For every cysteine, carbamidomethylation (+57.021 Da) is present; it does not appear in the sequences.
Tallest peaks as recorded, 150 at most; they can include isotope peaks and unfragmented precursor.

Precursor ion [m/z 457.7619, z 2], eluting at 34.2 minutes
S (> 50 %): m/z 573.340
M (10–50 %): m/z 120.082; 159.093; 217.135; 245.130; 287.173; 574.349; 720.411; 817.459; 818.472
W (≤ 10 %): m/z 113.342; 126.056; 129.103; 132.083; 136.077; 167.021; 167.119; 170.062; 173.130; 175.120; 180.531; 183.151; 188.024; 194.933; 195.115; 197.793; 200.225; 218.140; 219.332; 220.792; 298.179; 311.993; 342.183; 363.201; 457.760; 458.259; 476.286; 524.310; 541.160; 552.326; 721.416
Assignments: 175.120 [y(1) +R]; 363.201 [y(3) +ST]; 476.286 [y(4) +L]; 573.340 [y(5) +P]; 287.173 [y(5)^2]; 720.411 [y(6) +F]; 817.459 [y(7) +P]; 195.115 [b(2) +PP]; 342.183 [b(3) +F]; 552.326 [b(5) +PL]; 167.119 [a(2)]; 457.760 [parent^2]; 217.135 [int. PF-CO]; 245.130 [int. PF]; 298.179 [int. PLS]; 120.082 [imm F]; 218.140 [int. PF-CO M+1]; 458.259 [parent^2 M+1]; 574.349 [y(5) M+1]; 721.416 [y(6) M+1]
ID: PPFPLSTR
Match confidence: 99%
Modifications: none
Formula: C43H67N11O11
Error: +7.7 ppm
Cleavages seen: 6 of 7
Source protein: 3-hydroxyanthranilate 3,4-dioxygenase (HAAO, P46952)
Neutral mass: 913.509 Da
Order taken from the database: S6-T7

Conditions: Organism of origin: Homo sapiens. Which fragmentation method? HCD.